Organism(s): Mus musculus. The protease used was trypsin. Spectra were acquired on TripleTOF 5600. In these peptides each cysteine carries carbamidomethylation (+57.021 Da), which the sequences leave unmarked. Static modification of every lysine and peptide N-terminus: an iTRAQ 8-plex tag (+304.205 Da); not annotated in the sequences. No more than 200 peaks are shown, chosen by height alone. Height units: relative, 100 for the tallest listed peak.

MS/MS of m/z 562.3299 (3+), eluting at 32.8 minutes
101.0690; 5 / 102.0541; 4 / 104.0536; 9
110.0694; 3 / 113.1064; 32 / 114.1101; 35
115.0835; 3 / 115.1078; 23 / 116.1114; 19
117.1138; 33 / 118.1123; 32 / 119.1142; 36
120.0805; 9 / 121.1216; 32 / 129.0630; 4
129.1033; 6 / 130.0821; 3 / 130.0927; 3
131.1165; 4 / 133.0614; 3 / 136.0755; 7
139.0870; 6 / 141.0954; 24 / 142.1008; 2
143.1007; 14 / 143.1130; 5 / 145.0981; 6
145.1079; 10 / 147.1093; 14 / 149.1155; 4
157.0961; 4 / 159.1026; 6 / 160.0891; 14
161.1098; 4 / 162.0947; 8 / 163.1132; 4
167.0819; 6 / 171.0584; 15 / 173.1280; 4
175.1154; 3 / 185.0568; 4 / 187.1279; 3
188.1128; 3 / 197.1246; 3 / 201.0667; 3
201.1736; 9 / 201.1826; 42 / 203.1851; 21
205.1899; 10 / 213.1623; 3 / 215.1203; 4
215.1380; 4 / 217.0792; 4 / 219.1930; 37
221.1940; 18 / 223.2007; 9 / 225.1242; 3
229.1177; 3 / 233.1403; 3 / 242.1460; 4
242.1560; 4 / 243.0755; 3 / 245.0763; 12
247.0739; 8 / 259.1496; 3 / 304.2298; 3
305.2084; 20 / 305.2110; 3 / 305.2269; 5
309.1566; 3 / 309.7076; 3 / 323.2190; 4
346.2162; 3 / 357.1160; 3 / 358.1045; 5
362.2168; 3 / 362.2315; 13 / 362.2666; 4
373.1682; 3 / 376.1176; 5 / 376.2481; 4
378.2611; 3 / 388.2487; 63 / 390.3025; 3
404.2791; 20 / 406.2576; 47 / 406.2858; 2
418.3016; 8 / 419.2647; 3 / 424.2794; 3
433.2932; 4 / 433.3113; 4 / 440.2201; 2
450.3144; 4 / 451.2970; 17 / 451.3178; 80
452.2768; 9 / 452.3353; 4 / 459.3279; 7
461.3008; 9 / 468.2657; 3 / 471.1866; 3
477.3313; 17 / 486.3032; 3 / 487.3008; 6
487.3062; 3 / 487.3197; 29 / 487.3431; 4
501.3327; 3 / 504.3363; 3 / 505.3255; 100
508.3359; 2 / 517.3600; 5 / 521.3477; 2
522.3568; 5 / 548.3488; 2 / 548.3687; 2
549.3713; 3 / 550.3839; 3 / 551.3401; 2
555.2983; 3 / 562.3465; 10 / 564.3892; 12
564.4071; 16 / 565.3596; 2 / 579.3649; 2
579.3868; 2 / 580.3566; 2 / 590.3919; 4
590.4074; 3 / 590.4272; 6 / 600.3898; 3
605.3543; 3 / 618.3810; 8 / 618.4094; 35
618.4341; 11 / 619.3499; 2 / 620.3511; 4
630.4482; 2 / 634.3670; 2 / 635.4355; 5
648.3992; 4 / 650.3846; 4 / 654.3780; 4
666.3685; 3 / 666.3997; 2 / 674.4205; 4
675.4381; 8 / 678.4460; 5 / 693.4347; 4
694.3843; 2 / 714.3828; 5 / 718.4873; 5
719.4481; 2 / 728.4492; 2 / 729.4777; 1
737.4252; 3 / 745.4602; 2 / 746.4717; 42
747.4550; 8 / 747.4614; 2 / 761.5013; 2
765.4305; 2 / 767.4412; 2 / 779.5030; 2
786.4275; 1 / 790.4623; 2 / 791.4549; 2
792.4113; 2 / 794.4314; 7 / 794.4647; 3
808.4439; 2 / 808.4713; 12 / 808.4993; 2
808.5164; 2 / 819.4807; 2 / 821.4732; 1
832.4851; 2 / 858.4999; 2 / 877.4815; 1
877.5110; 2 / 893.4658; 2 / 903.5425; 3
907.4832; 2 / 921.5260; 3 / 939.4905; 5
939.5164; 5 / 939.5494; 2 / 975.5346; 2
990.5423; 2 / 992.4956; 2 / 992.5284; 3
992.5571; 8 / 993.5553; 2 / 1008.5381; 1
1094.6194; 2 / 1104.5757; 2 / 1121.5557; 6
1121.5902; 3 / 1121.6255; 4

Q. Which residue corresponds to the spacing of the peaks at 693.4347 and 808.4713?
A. The interval measures 115.0366 and matches aspartate (D), residue mass 115.0269.

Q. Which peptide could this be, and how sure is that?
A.
1. TVLQMDELK - confident

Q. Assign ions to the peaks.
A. 102.0541: Imm-E; 104.0536: Imm-M; 113.1064: reporter; 114.1101: reporter; 115.1078: reporter; 116.1114: reporter; 117.1138: reporter; 118.1123: reporter; 119.1142: reporter; 121.1216: reporter; 305.2110: whole tag; 358.1045: int MDE-H2O; 376.1176: int MDE; 378.2611: a1; 406.2576: b1; 451.3178: y1; 477.3313: a2; 487.3197: b2-H2O; 505.3255: b2; 564.4071: y2; 590.4272: a3; 618.4094: b3; 675.4381: y3-H2O; 693.4347: y3; 728.4492: b4-H2O; 746.4717: b4; 790.4623: y4-H2O; 791.4549: y4-NH3; 808.4713: y4; 877.5110: b5; 939.5164: y5; 992.5571: b6; 993.5553: b6 isotope; 1104.5757: b7-NH3; 1121.5902: b7

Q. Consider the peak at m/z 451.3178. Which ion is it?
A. m/z 451.3178 is y1: the last residue (K), charge 1+.

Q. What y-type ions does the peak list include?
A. y1, y2, y3, y4 and y5.